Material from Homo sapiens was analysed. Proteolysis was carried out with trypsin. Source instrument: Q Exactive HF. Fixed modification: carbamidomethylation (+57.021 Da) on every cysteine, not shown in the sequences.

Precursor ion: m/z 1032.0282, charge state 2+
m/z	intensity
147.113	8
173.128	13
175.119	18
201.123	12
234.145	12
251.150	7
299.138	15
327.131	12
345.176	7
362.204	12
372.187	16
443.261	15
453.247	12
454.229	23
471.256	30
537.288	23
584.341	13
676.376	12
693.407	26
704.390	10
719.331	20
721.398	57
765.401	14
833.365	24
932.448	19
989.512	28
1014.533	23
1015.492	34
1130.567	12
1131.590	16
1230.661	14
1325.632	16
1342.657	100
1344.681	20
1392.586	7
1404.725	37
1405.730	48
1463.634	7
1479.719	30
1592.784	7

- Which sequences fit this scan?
  SLGNVIHPDVVVNGGQDQSK (99%)

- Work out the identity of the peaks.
  y1 147.113 | y2 234.145 | y3 362.204 | y7 719.331 | y8 833.365 | y9 932.448 | y11 1130.567 | y13 1342.657 | y14 1479.719 | y15 1592.784 | b2 201.123 | b4 372.187 | b5 471.256 | b6 584.341 | b7 721.398 | y3-NH3 345.176 | y13-NH3 1325.632 | b5-H2O 453.247 | b5-NH3 454.229 | b10-H2O 1014.533 | a2 173.128 | a5 443.261 | a7 693.407 | internal IH 251.150

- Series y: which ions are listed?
  y1, y2, y3, y7, y8, y9, y11, y13, y14 and y15.

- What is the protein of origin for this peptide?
  Isoleucine--tRNA ligase, mitochondrial (IARS2, Q9NSE4), residues 668 to 687.

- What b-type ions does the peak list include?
  b2, b4, b5, b6 and b7.

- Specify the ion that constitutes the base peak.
  m/z 1342.657 corresponds to y13, i.e. the last 13 residues (PDVVVNGGQDQSK), charge 1+.